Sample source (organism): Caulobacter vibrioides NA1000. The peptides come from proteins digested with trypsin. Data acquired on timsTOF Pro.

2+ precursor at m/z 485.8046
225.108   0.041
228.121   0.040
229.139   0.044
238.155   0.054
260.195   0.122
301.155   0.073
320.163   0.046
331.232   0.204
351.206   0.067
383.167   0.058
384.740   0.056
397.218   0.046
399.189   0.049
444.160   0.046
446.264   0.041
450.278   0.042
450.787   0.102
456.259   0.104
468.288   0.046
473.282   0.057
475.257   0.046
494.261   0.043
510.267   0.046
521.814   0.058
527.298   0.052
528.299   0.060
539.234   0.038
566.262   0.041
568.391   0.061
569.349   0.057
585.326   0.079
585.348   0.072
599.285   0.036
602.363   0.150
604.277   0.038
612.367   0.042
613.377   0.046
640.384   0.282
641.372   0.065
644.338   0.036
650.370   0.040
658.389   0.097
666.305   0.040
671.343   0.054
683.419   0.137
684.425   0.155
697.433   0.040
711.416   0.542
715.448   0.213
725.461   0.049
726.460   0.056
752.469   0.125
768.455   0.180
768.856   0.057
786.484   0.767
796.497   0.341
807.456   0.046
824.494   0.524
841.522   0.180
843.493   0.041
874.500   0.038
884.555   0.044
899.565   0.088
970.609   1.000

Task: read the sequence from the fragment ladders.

The precursor ion at m/z 485.8046 carries charge 2+, so its neutral mass is 969.595 Da.

The y ladder begins at 19.018 (water plus a proton) and is read from the C-terminus:
y2 260.195: +241.177 = maybe K + L/I; order not shown
y3 331.232: +71.037 = A
y4 446.264: +115.032 = D
y5 602.363: +156.099 = R
y6 715.448: +113.085 = L/I
y7 786.484: +71.036 = A
y8 899.565: +113.081 = L/I
Delta (MH+ - last y): 71.04 = A

b series, N-terminal residue first, counted from a proton (1.007):
b(n) 640.384: +639.377 = an open gap
b(n) 711.416: +71.032 = A
b(n) 824.494: +113.078 = L/I
What remains between the final b ion and the whole peptide (MH+, less water)? 128.10 = K

So the match is ALALRDALK, and its mass works out to 969.597 Da. Caveat: nothing in these steps tells L from I.

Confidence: 99%
Ions assigned:
238.155  b3-H2O
260.195  y2
331.232  y3
384.740  y7-H2O(2+)
446.264  y4
456.259  ALRD internal
585.326  y5-NH3
602.363  y5
640.384  b6
683.419  a7
697.433  y6-H2O
711.416  b7
715.448  y6
786.484  y7
824.494  b8
899.565  y8
970.609  prec